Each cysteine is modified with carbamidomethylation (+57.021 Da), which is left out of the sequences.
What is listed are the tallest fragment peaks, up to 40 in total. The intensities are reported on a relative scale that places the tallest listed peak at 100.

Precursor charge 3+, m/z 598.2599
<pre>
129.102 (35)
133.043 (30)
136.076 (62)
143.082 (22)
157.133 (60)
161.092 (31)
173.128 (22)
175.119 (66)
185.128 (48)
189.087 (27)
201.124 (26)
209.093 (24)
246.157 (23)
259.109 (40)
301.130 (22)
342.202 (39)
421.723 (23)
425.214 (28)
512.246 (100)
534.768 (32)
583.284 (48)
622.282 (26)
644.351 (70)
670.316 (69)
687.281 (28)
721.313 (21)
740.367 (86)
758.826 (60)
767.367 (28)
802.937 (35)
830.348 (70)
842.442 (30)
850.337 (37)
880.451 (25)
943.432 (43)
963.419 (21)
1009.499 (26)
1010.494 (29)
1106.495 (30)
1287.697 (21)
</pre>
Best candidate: (ac)-SFGSEHYLCSASSYR - 0.99
Formula: C77H109N21O27S; Theoretical neutral mass: 1791.7522 Da; Mass error: +3.1 ppm; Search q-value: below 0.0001; Protein match: Alpha-internexin (Ina, P46660); Taxon: Mus musculus; Observed mass: 1791.758 Da
Peak identities: 133.043 (Imm-C(cam)); 136.076 (Imm-Y); 175.119 (y1); 259.109 (b2-H2O); 301.130 (internal-HY); 425.214 (y3); 512.246 (y4); 583.284 (y5); 622.282 (y10²⁺); 670.316 (y6); 721.313 (y12-H2O²⁺); 758.826 (y13²⁺); 830.348 (y7); 850.337 (b7); 943.432 (y8); 963.419 (b8); 1106.495 (y9)

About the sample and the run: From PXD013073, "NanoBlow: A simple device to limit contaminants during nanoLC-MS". The sample under study is from Mus musculus. Sample details: material: brain tryptic digest; dose: 100 ng peptide injected. Proteolysis was carried out with trypsin. Spectra were recorded on Q Exactive using HCD fragmentation.